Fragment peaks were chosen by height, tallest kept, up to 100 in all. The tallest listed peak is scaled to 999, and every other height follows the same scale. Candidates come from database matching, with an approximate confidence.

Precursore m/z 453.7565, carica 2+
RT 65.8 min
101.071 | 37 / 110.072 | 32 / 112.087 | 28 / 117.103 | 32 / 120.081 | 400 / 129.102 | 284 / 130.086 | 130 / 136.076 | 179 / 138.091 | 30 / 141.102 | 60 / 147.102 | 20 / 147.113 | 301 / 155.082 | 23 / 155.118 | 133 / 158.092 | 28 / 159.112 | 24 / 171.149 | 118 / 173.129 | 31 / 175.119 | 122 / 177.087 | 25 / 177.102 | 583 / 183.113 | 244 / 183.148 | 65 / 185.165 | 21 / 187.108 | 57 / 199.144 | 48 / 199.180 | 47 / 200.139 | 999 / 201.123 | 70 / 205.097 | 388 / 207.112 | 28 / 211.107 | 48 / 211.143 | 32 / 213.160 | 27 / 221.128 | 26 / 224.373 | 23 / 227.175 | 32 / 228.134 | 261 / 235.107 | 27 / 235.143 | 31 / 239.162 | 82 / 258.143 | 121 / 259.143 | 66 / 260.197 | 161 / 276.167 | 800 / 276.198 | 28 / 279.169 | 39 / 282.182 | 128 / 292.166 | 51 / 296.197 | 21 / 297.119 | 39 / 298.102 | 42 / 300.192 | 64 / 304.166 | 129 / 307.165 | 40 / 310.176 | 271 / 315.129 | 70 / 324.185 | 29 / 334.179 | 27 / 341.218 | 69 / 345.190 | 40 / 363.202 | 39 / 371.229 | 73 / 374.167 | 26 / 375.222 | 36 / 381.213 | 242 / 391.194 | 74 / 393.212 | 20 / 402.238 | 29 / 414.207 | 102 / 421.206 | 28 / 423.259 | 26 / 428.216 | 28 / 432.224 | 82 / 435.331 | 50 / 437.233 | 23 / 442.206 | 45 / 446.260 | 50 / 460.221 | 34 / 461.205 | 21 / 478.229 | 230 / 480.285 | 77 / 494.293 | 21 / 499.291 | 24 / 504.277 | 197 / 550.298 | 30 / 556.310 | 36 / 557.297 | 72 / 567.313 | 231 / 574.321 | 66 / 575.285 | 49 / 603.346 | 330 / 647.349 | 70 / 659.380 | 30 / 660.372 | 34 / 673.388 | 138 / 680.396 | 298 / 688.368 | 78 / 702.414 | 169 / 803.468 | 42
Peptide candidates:
#1 GFVVLDTR, probability 99%
Modified residues: none; Formula: C41H67N11O12; Calculated mass: 905.4971 Da; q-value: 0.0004; From protein: Uncharacterized protein (CHLRE_05g243801v5, A0A2K3DSB2); Location: 691-698; Species: Chlamydomonas reinhardtii; Observed mass: 905.498 Da; Stretches of unproven order: G1-F2
Marked peaks: 175.119 [y1], 276.167 [y2], 391.194 [y3], 504.277 [y4], 603.346 [y5], 702.414 [y6], 205.097 [b2], 304.166 [b3], 158.092 [y1-NH3], 259.143 [y2-NH3], 374.167 [y3-NH3], 177.102 [a2], 112.087 [imm(R-NH3)], 120.081 [imm(F)]

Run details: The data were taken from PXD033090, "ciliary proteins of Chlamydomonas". The sample under study is from Chlamydomonas reinhardtii. The sample: strain: 21gr (CC-1690, mt+); genotype: wild type; material: cilia. Proteins were digested with trypsin. The instrument in this experiment was Q Exactive HF; ions were fragmented by HCD.